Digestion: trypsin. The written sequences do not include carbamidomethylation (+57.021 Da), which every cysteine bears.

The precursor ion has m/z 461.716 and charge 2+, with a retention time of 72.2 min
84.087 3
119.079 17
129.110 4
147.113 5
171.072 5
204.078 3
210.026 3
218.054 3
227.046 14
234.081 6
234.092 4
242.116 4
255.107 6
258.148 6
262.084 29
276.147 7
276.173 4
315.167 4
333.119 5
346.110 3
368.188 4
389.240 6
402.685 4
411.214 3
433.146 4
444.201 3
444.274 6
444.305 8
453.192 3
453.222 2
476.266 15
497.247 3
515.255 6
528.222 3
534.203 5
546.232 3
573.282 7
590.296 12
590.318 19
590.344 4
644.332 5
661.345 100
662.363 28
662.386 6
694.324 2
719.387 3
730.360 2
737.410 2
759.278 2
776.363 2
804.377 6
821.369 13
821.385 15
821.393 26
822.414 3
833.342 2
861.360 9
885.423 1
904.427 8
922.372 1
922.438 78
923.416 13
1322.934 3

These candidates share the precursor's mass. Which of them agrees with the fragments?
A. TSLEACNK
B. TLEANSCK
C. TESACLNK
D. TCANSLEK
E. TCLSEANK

Answer: D

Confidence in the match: very high, 99%
Identified fragments:
y1 +K: 147.113
y3 +LE: 389.240
y4 +S: 476.266
y5 +N: 590.318
y6 +A: 661.345
y7 +C: 821.385
b2 +TC: 262.084
b3 +A: 333.119
b5 +NS: 534.203
y2-H2O: 258.148
y5-NH3: 573.282
y6-NH3: 644.332
y7-NH3++: 402.685
a2: 234.092
int NSL: 315.167